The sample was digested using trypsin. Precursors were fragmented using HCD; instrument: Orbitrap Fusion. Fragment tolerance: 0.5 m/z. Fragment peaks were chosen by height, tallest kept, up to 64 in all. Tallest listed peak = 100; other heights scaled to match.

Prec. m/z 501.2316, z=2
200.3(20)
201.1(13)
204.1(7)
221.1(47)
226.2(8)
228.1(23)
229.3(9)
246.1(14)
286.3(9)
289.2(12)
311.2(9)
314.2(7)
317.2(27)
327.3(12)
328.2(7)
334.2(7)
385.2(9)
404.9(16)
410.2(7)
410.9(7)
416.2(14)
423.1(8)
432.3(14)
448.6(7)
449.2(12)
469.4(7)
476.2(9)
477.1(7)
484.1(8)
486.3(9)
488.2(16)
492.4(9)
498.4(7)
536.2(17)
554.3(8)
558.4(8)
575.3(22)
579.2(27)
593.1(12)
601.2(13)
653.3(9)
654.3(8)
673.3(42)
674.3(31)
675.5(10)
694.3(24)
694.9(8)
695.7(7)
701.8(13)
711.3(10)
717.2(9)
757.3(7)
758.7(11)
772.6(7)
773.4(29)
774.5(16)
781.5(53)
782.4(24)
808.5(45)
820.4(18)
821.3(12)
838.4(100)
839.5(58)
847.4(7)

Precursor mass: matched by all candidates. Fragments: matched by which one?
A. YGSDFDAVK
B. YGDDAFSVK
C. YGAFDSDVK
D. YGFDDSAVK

Best fit: A

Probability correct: 99%
Fragment annotation:
838.4	y8
839.5	y8+i
781.5	y7
221.1	b2
317.2	y3
579.2	y5
782.4	y7+i
694.3	y6
228.1	y2-H2O
820.4	y8-H2O
432.3	y4
246.1	y2
821.3	y8-H2O+i
492.4	precursor-H2O(2+)
423.1	b4